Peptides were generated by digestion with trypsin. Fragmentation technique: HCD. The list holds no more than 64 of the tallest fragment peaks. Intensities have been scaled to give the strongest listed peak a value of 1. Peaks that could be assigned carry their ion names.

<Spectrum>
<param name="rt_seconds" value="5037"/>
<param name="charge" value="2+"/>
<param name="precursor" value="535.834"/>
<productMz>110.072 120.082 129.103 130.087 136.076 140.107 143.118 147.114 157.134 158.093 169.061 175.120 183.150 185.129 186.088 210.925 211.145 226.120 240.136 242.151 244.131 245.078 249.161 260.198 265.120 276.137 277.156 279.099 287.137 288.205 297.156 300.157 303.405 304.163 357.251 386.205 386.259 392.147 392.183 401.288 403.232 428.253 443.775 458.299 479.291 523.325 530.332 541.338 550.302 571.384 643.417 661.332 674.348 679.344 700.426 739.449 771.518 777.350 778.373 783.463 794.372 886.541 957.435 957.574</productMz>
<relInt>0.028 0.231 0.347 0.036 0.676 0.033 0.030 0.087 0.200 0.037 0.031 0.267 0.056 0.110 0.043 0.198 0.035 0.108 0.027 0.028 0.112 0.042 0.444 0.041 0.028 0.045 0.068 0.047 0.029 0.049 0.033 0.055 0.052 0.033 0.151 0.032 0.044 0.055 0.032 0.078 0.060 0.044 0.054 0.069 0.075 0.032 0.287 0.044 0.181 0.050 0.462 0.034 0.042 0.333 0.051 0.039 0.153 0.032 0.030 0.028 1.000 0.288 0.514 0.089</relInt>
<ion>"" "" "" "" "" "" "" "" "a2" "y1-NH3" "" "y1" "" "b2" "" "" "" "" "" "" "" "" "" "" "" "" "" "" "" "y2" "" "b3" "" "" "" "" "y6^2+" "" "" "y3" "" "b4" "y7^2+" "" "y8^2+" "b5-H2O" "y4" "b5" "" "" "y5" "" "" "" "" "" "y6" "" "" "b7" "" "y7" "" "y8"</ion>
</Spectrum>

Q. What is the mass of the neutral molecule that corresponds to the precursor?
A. 1069.653 Da [(m/z − 1.00728) × 2].

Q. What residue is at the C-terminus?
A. Arginine, written R.

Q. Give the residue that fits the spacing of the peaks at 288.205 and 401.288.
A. Here the gap is 113.083, a match for leucine or isoleucine (L/I) with its residue mass of 113.084.

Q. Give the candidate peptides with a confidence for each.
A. LADKLEIIR
Match confidence: 99%
Looks chimeric with: IYDEFVER, 2+, precursor 535.76. Ions: b2 277.156, y2 304.163, b3 392.183, y3 403.232, y4 550.302, y5 679.344, y6 794.372, y7 957.435